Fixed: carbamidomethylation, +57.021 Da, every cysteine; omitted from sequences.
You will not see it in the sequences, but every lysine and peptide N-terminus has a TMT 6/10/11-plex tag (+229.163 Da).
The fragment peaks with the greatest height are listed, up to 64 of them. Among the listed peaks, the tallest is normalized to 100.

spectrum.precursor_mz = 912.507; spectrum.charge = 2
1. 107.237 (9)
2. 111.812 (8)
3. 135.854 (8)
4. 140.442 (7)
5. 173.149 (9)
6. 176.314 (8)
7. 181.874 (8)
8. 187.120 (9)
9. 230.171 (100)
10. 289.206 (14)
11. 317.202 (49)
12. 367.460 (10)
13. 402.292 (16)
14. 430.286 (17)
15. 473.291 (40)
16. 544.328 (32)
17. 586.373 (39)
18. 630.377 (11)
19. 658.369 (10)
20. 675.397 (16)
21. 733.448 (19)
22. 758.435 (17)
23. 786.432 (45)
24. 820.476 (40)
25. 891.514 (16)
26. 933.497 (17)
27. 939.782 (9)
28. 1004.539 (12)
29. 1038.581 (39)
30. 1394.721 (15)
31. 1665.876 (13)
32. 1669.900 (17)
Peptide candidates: {"SLNNQFASFID[Dehydrated]K": "90%"}
PTMs: dehydration on D11
Calculated monoisotopic mass: 1822.9983 Da
Share of listed intensity explained: 81%
Cleavages seen: 10 of 11
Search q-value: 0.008
Taxon: Homo sapiens
Neutral mass: 1822.999 Da
Peak assignments: 473.291 y2 | 586.373 y3 | 733.448 y4 | 820.476 y5 | 891.514 y6 | 1038.581 y7 | 1394.721 y10 | 317.202 b1 | 430.286 b2 | 544.328 b3 | 658.369 b4 | 786.432 b5 | 933.497 b6 | 1004.539 b7 | 289.206 a1 | 402.292 a2 | 630.377 a4 | 758.435 a5 | 230.171 cleaved tag

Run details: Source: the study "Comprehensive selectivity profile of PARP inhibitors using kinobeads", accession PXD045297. The biological material was derived from Homo sapiens. Conditions of this sample: material: lysate mix of HEK293, K-562, HepG2 cells and placenta; method: kinobeads pull-down, TMT labelled. Protease: trypsin.